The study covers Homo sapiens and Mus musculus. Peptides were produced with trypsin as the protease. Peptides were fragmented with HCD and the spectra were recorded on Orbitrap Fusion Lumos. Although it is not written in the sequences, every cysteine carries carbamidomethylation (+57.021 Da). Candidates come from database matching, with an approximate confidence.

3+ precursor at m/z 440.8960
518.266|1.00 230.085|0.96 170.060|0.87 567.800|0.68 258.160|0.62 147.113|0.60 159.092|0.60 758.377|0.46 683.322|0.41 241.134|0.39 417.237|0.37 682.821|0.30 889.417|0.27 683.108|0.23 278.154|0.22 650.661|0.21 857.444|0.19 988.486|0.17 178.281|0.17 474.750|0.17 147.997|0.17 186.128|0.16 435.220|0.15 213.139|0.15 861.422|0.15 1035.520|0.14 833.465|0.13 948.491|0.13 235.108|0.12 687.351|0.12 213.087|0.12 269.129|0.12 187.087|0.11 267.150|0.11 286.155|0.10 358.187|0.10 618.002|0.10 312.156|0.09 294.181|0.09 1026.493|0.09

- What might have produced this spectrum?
  WVSDSARVAAMK, probability 0.99

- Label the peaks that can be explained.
  y1 = 147.11; imm. W = 159.09; a2 = 258.16; y2 = 278.15; b2 = 286.16; y8++ = 417.24; prec-NH3+++ = 435.22; y9++ = 474.75; y10++ = 518.27; y11++ = 567.80; y8 = 833.47; y9 = 948.49; b10-NH3 = 1026.49; y10 = 1035.52